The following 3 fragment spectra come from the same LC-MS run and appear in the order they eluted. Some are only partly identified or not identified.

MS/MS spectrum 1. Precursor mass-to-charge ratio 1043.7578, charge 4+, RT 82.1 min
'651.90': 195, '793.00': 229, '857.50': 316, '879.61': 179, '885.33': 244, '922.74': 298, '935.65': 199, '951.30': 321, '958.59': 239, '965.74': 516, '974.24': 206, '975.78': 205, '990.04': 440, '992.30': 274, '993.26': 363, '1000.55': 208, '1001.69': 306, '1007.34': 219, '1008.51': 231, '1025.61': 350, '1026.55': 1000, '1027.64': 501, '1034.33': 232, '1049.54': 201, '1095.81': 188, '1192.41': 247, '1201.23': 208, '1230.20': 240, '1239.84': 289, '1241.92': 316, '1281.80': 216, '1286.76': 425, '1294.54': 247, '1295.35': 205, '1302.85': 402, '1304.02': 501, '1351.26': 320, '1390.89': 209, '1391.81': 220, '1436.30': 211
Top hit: NTVHDQEHIMEHLEGVINKPEAEMSPQELQLHYFK picked at isotope +1, low, 55%; NTVHDQEHIMEHLEGVIN[Deamidated]KPEAEMSPQELQLHYFK, very low, 25%
Marked peaks (best match): 1302.85 -> y_10; 651.90 -> y_10++; 974.24 -> y_16++; 1201.23 -> y_20++; 1294.54 -> y_22++ +EG; 793.00 -> b_13++; 857.50 -> b_14++ +E; 935.65 -> b_16++ +GV; 992.30 -> b_17++ +I; 1391.81 -> b_24++

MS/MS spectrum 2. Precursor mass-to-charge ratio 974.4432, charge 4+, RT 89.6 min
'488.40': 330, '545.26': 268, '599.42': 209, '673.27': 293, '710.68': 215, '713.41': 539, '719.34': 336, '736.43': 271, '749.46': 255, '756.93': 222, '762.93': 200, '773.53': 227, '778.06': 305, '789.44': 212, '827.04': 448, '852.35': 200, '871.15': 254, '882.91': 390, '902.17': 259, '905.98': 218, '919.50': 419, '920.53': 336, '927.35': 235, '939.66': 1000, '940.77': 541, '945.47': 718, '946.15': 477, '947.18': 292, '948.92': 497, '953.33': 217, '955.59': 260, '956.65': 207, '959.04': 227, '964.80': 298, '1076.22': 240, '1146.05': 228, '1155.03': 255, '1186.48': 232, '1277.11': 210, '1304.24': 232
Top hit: unassigned

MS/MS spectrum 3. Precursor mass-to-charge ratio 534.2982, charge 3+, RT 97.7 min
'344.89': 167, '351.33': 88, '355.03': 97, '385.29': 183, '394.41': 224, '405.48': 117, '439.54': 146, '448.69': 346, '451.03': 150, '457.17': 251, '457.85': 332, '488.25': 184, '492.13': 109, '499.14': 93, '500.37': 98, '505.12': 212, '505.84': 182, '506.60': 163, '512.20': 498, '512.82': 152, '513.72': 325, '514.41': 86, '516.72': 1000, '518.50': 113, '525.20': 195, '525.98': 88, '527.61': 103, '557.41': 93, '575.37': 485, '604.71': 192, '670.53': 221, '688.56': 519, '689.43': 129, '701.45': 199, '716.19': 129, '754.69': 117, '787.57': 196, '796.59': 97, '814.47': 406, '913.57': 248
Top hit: SDQVN[Deamidated]GVLVLSLLDK, medium, 80%; SDQ[Deamidated]VNGVLVLSLLDK, very low, 5%
The doubt is over which residue is modified.
Marked peaks (best match): 488.25 -> y_4; 575.37 -> y_5 +S; 688.56 -> y_6 +L; 344.89 -> y_6++; 787.57 -> y_7 +V; 394.41 -> y_7++; 451.03 -> y_8++ +L; 500.37 -> y_9++ +V; 701.45 -> b_7; 351.33 -> b_7++; 814.47 -> b_8 +L; 913.57 -> b_9 +V; 513.72 -> b_10++ +L; 557.41 -> b_11++ or y_5-H2O; 670.53 -> b_13++ or y_6-H2O; 689.43 -> y_6 isotope

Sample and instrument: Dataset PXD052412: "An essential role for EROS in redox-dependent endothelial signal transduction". Sample from Homo sapiens. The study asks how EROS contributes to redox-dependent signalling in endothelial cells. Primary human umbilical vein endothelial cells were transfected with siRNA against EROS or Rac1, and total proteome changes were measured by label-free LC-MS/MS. Sample details: strain: HUVEC; material: cells. Cleavage enzyme: trypsin. Instrument and fragmentation method: LTQ Orbitrap Elite, CID. The fragment scans are low resolution (about ±0.5 m/z).